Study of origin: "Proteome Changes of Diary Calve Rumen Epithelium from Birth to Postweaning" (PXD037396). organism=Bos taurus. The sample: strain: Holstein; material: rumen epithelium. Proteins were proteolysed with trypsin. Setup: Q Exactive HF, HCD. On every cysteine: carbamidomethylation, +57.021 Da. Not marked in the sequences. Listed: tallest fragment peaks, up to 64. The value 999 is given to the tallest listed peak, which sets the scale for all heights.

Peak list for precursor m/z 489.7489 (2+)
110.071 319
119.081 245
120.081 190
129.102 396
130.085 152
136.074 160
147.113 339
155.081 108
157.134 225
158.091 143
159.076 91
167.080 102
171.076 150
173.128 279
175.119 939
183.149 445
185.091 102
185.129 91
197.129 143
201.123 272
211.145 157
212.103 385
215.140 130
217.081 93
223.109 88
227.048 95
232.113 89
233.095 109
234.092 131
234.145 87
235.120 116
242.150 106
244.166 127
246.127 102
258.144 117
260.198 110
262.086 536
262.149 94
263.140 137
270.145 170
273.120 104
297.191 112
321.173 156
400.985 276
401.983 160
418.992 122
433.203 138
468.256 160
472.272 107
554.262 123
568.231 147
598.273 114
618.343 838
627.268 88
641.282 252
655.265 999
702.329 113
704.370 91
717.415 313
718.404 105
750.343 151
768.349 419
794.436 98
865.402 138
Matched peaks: 147.113 y1, 234.145 y2, 321.173 y3, 618.343 y6, 717.415 y7, 262.086 b2, 129.102 y1-H2O, 130.085 y1-NH3, 234.092 a2
Interpretation: TCVPSLSSK (0.99)
Molecular formula: C40H71N11O15S
Error: -2.0 ppm
Intensity explained: 22%
Bond coverage: 5 of 8
Protein: Junction plakoglobin (JUP, Q8SPJ1)
Location: 32-40
Cleavage: one end was not made by the enzyme